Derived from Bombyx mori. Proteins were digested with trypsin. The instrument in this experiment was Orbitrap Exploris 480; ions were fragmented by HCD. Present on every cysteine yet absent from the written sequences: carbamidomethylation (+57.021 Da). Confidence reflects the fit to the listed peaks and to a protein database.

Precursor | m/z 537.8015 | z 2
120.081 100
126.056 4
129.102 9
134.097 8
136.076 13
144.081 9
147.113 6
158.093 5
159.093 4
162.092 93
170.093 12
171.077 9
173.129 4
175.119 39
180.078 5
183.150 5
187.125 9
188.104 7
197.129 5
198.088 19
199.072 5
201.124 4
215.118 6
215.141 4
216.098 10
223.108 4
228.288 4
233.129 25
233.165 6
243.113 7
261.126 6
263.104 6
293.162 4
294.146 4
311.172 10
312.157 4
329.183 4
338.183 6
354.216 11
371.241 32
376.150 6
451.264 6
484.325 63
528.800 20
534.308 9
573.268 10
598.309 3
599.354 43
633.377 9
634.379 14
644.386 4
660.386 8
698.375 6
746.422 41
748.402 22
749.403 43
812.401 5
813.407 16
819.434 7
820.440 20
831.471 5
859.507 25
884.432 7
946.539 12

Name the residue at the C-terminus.
Arginine, symbol R.

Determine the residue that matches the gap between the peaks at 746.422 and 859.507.
For a gap of 113.085, the match is leucine or isoleucine (L/I), with residue mass 113.084.

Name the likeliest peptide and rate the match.
QSLFDLPVR
Posterior probability: 0.99

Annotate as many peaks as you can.
immonium F 120.08, y4 484.33, y5 599.35, y6 746.42, y1 175.12, y3 371.24, y7 859.51, p-18^2 528.80, b2-18 198.09, y8 946.54, y3-17 354.22, b3-18 311.17, b2 216.10, b5-18 573.27, a2 188.10, FD internal 263.10, PV internal 197.13, y1-17 158.09, b2-17 199.07, b3-17 312.16, b3 329.18, SL internal 201.12, SL-28 internal 173.13

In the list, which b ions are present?
b2 and b3.

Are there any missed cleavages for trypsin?
No site was missed.

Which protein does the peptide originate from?
Apolipophorins (A0A8R2AHC4), residues 3138 to 3146 (not unique: other genes encoding it, 2).